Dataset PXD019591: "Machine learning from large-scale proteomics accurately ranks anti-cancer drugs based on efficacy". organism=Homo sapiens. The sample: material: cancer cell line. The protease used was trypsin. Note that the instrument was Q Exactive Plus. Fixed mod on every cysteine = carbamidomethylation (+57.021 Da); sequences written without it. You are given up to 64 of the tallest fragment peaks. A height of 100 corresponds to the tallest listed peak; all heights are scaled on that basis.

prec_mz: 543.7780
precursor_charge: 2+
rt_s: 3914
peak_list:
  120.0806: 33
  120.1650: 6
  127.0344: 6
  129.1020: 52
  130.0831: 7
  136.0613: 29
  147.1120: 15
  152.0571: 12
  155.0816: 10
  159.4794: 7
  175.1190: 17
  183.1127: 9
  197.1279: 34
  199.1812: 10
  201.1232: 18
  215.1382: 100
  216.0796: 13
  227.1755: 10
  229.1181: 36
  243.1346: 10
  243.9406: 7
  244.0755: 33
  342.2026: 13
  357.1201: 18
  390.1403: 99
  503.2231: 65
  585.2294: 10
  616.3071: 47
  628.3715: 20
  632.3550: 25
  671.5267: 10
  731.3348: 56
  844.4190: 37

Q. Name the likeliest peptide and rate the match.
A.
1. ELLDLLY(ph)K (99%)

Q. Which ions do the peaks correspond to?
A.
129.1020	y1-H2O
130.0831	y1-NH3
147.1120	y1
199.1812	internal LL-CO
201.1232	internal LD-CO
215.1382	a2
227.1755	internal LL
229.1181	internal LD
243.1346	b2
342.2026	internal LLD
357.1201	internal LY(ph)
390.1403	y2
503.2231	y3
585.2294	internal DLLY(ph)
616.3071	y4
731.3348	y5
844.4190	y6

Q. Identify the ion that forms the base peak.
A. The signal at m/z 215.1382 is annotated a2: the first 2 residues (EL), charge 1+, minus CO.

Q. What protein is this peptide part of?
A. Adenosine deaminase (ADA, P00813), residues 342 to 349.

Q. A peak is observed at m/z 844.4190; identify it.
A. Identity of m/z 844.4190: y6 - the last 6 residues (LDLLYK), charge 1+.

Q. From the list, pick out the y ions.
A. y1, y2, y3, y4, y5 and y6.